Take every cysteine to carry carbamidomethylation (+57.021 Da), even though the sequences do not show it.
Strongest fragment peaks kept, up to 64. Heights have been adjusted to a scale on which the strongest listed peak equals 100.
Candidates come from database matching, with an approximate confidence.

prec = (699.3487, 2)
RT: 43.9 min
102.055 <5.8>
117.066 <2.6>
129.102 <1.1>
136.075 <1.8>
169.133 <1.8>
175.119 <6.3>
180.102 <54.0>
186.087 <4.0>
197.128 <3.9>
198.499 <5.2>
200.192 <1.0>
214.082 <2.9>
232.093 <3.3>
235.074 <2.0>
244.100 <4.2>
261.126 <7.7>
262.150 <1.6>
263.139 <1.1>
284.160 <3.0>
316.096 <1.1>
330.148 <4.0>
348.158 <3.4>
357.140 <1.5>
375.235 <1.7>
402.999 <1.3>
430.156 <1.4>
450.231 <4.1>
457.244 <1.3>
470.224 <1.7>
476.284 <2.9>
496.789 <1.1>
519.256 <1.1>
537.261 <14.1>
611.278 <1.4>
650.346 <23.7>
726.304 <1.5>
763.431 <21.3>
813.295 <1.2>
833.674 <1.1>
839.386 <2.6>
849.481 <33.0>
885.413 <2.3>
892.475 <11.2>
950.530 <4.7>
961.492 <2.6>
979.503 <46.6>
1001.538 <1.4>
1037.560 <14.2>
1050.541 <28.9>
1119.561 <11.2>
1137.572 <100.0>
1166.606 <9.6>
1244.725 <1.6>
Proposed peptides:
1. LM[Oxidation]SASEILSSTSR	99%
Modifications: oxidation on M2
Calculated monoisotopic mass: 1396.6868 Da
Share of listed intensity explained: 64%
Order not fixed by the main ion series: L1-M2, S10-T11
Identified fragments:
1137.572: y11
979.503: y9
1050.541: y10
650.346: y6
763.431: y7
537.261: y5
1119.561: y11-H2O
892.475: y8
261.126: b2
175.119: y1
102.055: E immonium
450.231: y4
330.148: b3-H2O
197.128: b2-CH4SO
348.158: b3
284.160: b3-CH4SO
961.492: y9-H2O
235.074: internal-M[Oxidation]S
262.150: y2
519.256: y5-H2O

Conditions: The sample comes from Schistosoma mansoni. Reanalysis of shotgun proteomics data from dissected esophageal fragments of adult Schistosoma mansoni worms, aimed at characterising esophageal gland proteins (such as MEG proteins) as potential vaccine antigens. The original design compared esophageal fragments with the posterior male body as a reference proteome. Sample details: material: esophageal fragment of adult worm; time: adult, 45 days after mouse infection. Enzymatic digestion was performed using trypsin. Spectra were acquired on Q Exactive HF.